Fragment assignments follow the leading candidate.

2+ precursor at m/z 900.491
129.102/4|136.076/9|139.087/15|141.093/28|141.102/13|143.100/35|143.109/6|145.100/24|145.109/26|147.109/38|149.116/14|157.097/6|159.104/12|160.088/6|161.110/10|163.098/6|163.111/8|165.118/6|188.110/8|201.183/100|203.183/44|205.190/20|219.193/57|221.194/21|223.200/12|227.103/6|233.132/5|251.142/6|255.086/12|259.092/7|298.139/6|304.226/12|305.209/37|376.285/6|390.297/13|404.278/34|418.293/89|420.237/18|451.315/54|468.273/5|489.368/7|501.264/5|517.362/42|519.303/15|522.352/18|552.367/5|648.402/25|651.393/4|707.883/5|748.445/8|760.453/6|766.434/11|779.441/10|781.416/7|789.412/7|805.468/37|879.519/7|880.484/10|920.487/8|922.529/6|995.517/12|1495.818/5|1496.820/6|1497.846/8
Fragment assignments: b1 at 418.293, y1 at 451.315, b2 at 517.362, tag ion at 305.209, y5 at 805.468, b3 at 648.402, y2 at 522.352, a1 at 390.297, b6 at 995.517, b4 at 779.441, b5 at 880.484, y4 at 748.445, y6 at 920.487, a2 at 489.368, int(PEA) at 298.139, y3 at 651.393
Proposed sequence: (+304.21)-LVMMTN(+0.98)GPEAK(+304.21)
Certainty: 99%
Mods: an iTRAQ 8-plex tag on the N-terminus, deamidation on N6 and an iTRAQ 8-plex tag on K11 | Molecular formula: C64[13C]14H134N18[15N]2O23S2 | Explained intensity: 34% | Cleavages seen: 10 of 10 | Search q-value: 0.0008 | Protein match: Bicarbonate transport system ATP-binding protein (MAE_20020, B0JXJ7) | Residues: 224-234 | Taxon: Microcystis aeruginosa

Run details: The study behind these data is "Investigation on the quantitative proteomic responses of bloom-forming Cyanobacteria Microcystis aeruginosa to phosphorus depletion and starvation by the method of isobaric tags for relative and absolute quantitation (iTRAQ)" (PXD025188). The sample analysed here came from Microcystis aeruginosa. Conditions of this sample: strain: FACHB-905; material: cells; medium: BG-11 with varied phosphorus; time: 7 days; mixed conditions: phosphorus 5.4 mg/L (2 replicates), 0.054 mg/L (3 replicates), 0 mg/L (3 replicates); fraction: SCX fraction 5. The proteins had been digested by trypsin. Instrument: Q Exactive HF; fragmentation: HCD.